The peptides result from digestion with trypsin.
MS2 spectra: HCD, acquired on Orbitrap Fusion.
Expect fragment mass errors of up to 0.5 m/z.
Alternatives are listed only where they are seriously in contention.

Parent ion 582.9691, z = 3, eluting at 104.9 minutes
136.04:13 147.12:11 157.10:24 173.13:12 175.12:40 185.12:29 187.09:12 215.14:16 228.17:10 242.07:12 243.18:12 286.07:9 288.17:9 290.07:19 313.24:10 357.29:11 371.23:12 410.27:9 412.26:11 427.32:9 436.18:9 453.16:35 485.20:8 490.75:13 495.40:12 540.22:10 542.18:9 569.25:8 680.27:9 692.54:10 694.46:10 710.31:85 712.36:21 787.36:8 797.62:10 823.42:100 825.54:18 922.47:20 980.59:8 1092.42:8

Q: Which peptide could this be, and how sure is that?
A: GGLQAIDGLVIEQYDR, probability 99%

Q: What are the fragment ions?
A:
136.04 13 imm. Y
147.12 11 n/a
157.10 24 y1-H2O
173.13 12 n/a
175.12 40 y1
185.12 29 n/a
187.09 12 n/a
215.14 16 n/a
228.17 10 b3
242.07 12 n/a
243.18 12 n/a
286.07 9 n/a
288.17 9 n/a
290.07 19 y2
313.24 10 n/a
357.29 11 n/a
371.23 12 n/a
410.27 9 b5-NH3
412.26 11 y6²⁺
427.32 9 b5
436.18 9 y3-NH3
453.16 35 y3
485.20 8 n/a
490.75 13 n/a
495.40 12 n/a
540.22 10 b6
542.18 9 n/a
569.25 8 n/a
680.27 9 n/a
692.54 10 n/a
694.46 10 n/a
710.31 85 y5
712.36 21 b8
787.36 8 b15²⁺
797.62 10 n/a
823.42 100 y6
825.54 18 b9
922.47 20 y7
980.59 8 n/a
1092.42 8 n/a

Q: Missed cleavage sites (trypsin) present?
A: No site was missed.

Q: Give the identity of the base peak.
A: m/z: 823.42 | Ion: y6 | Description: the last 6 residues (IEQYDR), charge 1+